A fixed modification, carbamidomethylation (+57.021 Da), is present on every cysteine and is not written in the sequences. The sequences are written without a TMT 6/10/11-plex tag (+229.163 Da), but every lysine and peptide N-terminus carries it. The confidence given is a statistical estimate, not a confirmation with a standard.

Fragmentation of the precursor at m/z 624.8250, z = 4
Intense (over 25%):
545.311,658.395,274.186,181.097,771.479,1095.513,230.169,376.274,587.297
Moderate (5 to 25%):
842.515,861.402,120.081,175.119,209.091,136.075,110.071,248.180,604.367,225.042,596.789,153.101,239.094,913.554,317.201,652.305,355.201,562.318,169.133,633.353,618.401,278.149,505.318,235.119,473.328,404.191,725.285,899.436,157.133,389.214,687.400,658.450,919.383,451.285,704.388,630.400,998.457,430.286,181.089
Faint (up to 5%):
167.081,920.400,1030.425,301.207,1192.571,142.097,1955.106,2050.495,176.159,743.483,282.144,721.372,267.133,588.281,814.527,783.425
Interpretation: SLDLLAALPT[Phospho]PPHNQTEDVR
Probability correct: 99%
Runners-up: none in contention
PTMs: phosphorylation on T10 | Elemental formula: C103[13C]4H176N28[15N]O37P | Monoisotopic mass: 2495.2624 Da | Share of listed intensity explained: 56% | Species: Homo sapiens | Precursor neutral mass: 2495.271 Da | Order taken from the database: L8-T10, N14-E17
Assignments: {"110.071": "Imm-H", "175.119": "y1", "230.169": "cleaved tag", "235.119": "internal-PH", "274.186": "y2", "317.201": "b1", "389.214": "y3", "430.286": "b2", "545.311": "b3", "596.789": "y10++", "630.400": "a4", "658.395": "b4", "743.483": "a5", "771.479": "b5", "814.527": "a6", "842.515": "b6", "861.402": "y7", "913.554": "b7", "998.457": "y8", "1095.513": "y9", "1192.571": "y10"}

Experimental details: Biological source: Homo sapiens. Sample conditions: strain: KKU-213; material: biliary tract cancer cells; extract: IMAC phosphopeptide enrichment. Protease: trypsin. Mass spectrometer: Q Exactive.